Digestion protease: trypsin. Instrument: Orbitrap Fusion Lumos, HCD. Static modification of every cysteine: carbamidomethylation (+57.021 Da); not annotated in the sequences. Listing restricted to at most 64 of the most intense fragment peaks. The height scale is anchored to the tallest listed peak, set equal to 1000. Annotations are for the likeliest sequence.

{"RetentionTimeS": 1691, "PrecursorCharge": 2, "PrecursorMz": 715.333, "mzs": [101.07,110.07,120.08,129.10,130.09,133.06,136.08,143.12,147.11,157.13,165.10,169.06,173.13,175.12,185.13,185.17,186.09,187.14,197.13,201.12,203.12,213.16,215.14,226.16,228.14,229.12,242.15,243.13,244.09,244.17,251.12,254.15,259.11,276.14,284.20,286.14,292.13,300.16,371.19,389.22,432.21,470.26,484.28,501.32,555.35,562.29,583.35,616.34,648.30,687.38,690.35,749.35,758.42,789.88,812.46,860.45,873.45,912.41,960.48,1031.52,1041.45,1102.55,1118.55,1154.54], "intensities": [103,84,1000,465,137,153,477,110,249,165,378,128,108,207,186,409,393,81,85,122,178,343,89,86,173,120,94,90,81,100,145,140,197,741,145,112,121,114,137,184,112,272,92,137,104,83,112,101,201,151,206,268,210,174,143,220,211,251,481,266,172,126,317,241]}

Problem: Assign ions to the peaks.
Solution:
  101.07 imm Q
  120.08 imm F
  129.10 y1-18
  130.09 y1-17
  136.08 imm Y
  147.11 y1
  259.11 b2-17
  276.14 b2
  371.19 internal-QLE
  389.22 b3
  648.30 y6
  749.35 y7
  912.41 y8
  1041.45 b9
  1154.54 y10

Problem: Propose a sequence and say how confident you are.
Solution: FQLEYTGSDNQK (confidence 0.99)
Looks chimeric with: IVINQGLGAATQDK (2+, m/z 714.40): b2 213.16, y5 562.29, y7 690.35, y9 860.45, y11 1102.55